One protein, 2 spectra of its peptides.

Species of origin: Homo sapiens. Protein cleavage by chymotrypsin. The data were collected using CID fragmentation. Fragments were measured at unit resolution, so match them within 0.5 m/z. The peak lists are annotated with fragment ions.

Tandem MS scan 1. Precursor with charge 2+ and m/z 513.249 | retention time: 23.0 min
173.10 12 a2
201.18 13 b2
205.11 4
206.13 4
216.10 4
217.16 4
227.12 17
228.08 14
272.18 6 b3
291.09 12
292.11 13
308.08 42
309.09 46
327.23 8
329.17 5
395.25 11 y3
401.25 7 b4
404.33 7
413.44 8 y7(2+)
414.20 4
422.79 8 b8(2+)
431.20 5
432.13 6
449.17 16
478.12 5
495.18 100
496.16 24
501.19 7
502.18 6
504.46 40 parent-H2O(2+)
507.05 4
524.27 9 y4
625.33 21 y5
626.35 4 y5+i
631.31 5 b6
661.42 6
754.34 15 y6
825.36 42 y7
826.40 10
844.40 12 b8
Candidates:
1. SLAETEGRY 99%

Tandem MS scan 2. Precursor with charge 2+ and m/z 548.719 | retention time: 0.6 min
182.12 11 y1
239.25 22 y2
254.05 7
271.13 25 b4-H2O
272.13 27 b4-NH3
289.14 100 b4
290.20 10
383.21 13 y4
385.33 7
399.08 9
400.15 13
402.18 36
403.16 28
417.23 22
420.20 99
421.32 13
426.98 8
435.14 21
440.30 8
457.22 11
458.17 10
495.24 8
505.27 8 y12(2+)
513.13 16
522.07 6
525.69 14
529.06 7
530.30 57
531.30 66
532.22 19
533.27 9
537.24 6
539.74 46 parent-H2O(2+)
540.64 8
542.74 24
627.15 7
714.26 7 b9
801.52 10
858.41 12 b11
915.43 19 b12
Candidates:
1. SSGGHGGSSSGGY 99%

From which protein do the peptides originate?
Keratin, type I cytoskeletal 10 (KRT10, P13645).

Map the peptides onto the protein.
SLAETEGRY (392-400), SSGGHGGSSSGGY (518-530).

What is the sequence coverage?
Sequence coverage is 4% (22 of 584 residues).